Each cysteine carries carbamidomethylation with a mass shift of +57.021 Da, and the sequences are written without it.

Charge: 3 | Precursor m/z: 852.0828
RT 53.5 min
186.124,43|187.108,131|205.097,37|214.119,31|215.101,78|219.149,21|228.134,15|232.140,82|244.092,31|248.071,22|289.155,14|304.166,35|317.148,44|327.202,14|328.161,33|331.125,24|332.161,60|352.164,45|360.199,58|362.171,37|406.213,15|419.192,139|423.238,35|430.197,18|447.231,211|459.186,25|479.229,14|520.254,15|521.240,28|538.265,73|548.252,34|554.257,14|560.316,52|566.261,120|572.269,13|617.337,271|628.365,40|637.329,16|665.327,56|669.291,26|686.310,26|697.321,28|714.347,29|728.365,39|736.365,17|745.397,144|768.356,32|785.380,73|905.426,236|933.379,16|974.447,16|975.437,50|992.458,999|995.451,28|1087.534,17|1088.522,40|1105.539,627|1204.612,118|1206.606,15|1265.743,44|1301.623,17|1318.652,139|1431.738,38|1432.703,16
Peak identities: 232.14 = y2; 360.20 = y3; 447.23 = y4; 560.32 = y5; 617.34 = y6; 745.40 = y7; 905.43 = y8; 992.46 = y9; 1105.54 = y10; 1204.61 = y11; 1318.65 = y12; 1431.74 = y13; 215.10 = b2; 362.17 = b3; 419.19 = b4; 566.26 = b5; 665.33 = b6; 736.37 = b7; 995.45 = b10; 728.37 = y7-NH3; 974.45 = y9-H2O; 975.44 = y9-NH3; 1087.53 = y10-H2O; 1088.52 = y10-NH3; 1301.62 = y12-NH3; 548.25 = b5-H2O; 187.11 = a2; 538.27 = a5; 186.12 = internal NV-CO; 205.10 = internal FG; 214.12 = internal NV; 228.13 = internal LN; 244.09 = internal DQ; 248.07 = internal SC; 304.17 = internal VFG; 327.20 = internal LNV; 331.13 = internal SDQ; 352.16 = internal FGF
Interpretation: DVFGFVAGSDQLNVISCQGLSQGR
ID confidence: 99%
Modified residues: only the fixed ones
Molecular formula: C109H172N32O37S
Calculated monoisotopic mass: 2553.2282 Da
Mass error: -0.6 ppm
Share of listed intensity explained: 85%
From protein: Collagen alpha-1(VI) chain (Col6a1, Q04857)
Taxon: Mus musculus
Residues whose order the peaks leave open: D1-V2, G8-D10, G23-R24

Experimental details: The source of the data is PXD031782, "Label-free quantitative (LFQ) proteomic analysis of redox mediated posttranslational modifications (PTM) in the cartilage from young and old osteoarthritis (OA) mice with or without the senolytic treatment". The sample is from Mus musculus. Recorded for this sample: strain: C57BL/6; material: knee joint cartilage; health: osteoarthritis (anterior cruciate ligament transection). Digestion: trypsin. Acquisition was done on Q Exactive HF.